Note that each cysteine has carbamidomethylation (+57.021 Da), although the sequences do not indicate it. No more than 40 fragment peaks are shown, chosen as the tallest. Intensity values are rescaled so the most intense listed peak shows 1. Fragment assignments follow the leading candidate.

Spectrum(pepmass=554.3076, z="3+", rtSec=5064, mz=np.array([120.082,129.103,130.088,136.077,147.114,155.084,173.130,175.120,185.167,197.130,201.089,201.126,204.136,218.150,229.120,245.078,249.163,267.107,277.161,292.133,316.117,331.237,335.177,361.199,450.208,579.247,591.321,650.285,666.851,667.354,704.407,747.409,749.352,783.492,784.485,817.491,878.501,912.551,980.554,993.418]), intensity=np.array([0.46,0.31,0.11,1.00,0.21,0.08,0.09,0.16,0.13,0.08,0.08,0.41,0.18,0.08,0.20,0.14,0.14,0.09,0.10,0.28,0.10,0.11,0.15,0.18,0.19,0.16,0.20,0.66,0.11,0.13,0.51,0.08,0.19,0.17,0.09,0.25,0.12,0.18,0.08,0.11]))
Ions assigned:
147.114 y1
204.136 y2
335.177 y3
450.208 y4
579.247 y5
650.285 y6
749.352 y7
993.418 y9
783.492 b7
912.551 b8
129.103 y1-H2O
130.088 y1-NH3
316.117 int(AED)
Interpretation: KITVLLDEVAEDMGK
Conf.: 0.99
Mods: none | Formula: C72H125N17O25S | Calculated monoisotopic mass: 1659.8753 Da | Backbone bonds with an ion: 9 of 14 | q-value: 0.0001 | From protein: Mucosa-associated lymphoid tissue lymphoma translocation protein 1 (MALT1, Q9UDY8) | Precursor neutral mass: 1659.901 Da | Order not shown by the fragments: K1-L6

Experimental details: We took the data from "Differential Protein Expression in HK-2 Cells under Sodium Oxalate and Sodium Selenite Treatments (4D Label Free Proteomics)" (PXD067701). This sample is of Homo sapiens origin. Proteins were subjected to digestion with trypsin. Spectra from Q Exactive, fragmentation method HCD.